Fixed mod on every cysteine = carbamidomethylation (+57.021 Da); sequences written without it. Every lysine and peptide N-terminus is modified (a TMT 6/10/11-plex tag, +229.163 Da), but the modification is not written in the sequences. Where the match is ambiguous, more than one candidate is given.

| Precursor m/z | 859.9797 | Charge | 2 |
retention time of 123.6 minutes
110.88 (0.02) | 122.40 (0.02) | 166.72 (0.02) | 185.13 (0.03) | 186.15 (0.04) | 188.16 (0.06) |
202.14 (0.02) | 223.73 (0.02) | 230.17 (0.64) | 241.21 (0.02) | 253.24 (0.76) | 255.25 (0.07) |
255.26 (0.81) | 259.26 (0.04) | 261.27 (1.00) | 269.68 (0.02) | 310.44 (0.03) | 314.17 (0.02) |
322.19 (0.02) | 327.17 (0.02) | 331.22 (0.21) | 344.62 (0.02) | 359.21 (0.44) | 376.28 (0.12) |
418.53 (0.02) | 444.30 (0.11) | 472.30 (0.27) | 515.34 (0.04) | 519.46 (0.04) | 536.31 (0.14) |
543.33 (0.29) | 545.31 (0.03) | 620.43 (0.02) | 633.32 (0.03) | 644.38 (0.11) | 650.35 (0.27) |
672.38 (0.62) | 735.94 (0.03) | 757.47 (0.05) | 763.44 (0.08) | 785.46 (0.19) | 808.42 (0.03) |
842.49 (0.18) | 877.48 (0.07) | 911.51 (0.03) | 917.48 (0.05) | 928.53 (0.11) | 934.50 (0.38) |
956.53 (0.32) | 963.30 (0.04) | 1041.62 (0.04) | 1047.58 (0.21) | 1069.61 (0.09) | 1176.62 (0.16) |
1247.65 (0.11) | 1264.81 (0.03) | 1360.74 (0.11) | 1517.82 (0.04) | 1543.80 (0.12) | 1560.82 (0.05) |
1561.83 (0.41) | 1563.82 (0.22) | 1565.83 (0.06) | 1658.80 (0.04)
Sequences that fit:
- ELAEIGNINCK (almost certain)
PTMs: only the fixed ones
Elemental formula: C68[13C]8H129N17[15N]2O23S
Explained intensity: 56%
Bonds covered: 10 of 10
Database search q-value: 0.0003
Source protein: Formimidoyltransferase-cyclodeaminase (MGAL_10B006279, A0A8B6BG81)
Protein positions: 506-516
Measured neutral mass: 1717.945 Da
Order taken from the database: none
Fragment assignments: 185.13: int. LA; 230.17: whole tag; 314.17: int. LAE; 331.22: a1+; 359.21: b1+; 376.28: y1+; 444.30: a2+; 472.30: b2+; 515.34: a3+; 536.31: y2+; 543.33: b3+; 633.32: y3-NH3+; 644.38: a4+; 650.35: y3+; 672.38: b4+; 757.47: a5+; 763.44: y4+; 785.46: b5+; 842.49: b6+; 877.48: y5+; 917.48: y6-NH3+; 928.53: a7+; 934.50: y6+; 956.53: b7+; 1041.62: a8+; 1047.58: y7+; 1069.61: b8+; 1176.62: y8+; 1247.65: y9+; 1360.74: y10+

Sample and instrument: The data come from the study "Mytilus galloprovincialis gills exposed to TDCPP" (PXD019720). The material is from Mytilus galloprovincialis. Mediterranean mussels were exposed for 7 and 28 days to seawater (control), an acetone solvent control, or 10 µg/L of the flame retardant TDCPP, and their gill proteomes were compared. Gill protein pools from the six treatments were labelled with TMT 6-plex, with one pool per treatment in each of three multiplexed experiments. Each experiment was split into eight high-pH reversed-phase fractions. The sample: run type: fraction series; material: gills; mixed conditions: control, solvent control (acetone) and TDCPP 10 µg/L at 7 and 28 days; extract: high pH reversed-phase peptide fraction; fraction: fraction 4. Proteolysis: trypsin. What were the spectra measured on? LTQ Orbitrap Elite.